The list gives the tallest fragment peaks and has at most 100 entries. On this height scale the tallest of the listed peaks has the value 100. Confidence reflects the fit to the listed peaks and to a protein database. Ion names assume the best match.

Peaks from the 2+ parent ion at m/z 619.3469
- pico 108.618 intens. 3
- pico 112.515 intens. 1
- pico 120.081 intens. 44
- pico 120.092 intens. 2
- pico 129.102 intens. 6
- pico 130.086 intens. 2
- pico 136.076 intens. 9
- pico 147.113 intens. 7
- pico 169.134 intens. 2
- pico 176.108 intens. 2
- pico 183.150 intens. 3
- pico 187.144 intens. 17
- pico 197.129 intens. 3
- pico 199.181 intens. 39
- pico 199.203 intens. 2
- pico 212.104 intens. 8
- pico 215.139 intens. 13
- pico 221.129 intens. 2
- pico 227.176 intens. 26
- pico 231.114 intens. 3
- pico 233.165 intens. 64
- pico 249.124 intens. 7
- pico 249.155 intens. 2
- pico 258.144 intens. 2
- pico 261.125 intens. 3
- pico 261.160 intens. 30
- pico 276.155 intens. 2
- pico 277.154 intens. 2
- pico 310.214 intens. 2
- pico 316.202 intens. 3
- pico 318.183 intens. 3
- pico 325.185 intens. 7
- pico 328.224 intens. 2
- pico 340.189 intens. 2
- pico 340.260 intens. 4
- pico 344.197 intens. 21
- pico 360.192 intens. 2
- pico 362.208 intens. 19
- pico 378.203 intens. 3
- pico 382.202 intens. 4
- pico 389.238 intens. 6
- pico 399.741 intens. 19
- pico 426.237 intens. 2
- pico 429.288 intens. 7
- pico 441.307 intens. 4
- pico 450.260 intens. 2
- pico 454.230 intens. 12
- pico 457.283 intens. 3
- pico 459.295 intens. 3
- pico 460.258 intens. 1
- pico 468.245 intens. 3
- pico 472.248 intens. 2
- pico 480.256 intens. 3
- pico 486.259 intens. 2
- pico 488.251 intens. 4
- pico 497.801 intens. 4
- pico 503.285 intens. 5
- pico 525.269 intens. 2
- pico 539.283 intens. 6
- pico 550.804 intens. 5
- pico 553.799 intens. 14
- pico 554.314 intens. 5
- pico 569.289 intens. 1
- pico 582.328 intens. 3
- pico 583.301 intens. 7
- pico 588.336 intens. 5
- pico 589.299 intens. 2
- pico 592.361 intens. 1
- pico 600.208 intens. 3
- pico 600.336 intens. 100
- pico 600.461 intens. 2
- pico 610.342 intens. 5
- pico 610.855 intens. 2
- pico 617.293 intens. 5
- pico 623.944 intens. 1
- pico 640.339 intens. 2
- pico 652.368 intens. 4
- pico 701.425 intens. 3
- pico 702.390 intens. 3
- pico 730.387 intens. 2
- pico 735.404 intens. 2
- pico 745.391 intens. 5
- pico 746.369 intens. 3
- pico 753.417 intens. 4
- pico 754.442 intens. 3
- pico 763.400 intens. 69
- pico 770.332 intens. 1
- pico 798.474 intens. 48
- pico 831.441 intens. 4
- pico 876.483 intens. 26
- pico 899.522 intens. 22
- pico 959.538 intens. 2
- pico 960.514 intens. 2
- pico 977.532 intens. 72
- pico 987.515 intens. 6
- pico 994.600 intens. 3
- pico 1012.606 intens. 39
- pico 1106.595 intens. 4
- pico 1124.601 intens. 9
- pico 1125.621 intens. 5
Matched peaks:
y1	147.113
y2	276.155
y3	389.238
y4	503.285
y5	600.336
y6	763.400
y6++	382.202
y7	876.483
y8	977.532
y9	1124.601
b2	261.160
b3	362.208
b6	735.404
y1-H2O	129.102
y1-NH3	130.086
y2-H2O	258.144
y4-NH3	486.259
y5-H2O	582.328
y5-NH3	583.301
y6-H2O	745.391
y6-NH3	746.369
y8-NH3	960.514
y9-H2O	1106.595
y9-H2O++	553.799
b3-H2O	344.197
b4-H2O	457.283
b7-H2O	831.441
a2	233.165
parent-H2O++	610.342
int. TL-CO	187.144
int. TL-H2O	197.129
int. PN	212.104
int. TL	215.139
int. FT-CO	221.129
int. FT-H2O	231.114
int. FT	249.124
int. YP	261.125
int. LY	277.154
int. PNL	325.185
int. TLY-H2O	360.192
int. TLY	378.203
int. PNLE	454.230
int. LYPN	488.251
int. FTLY	525.269
imm. F	120.081
imm. Y	136.076
Best hit: LFTLYPNLEK (0.99)
Elemental formula: C60H92N12O16; Precursor mass error: +3.1 ppm; Matched intensity: 66%; Cleavages seen: 9 of 9; From protein: PfkB domain protein (Celly_2363, F0RGX7); Position in protein: 226-235; Residues the ladder does not order: none
Further peaks fit a co-eluting peptide: LILTPIEQAIK, 2+, precursor 619.89. Ions: b2 227.176, b3 340.260, b4 441.307, y4 459.295, y5 588.336, y7 798.474, y8 899.522, y9 1012.606

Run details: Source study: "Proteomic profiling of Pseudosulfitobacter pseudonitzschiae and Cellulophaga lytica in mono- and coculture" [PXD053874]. Organisms in this study: Cellulophaga lytica and Pseudosulfitobacter pseudonitzschiae. The sample: material: cells from agar colonies; medium: RMAR agar (1.2% agar). The peptides come from proteins digested with trypsin. The instrument in this experiment was Orbitrap Exploris 480; ions were fragmented by HCD.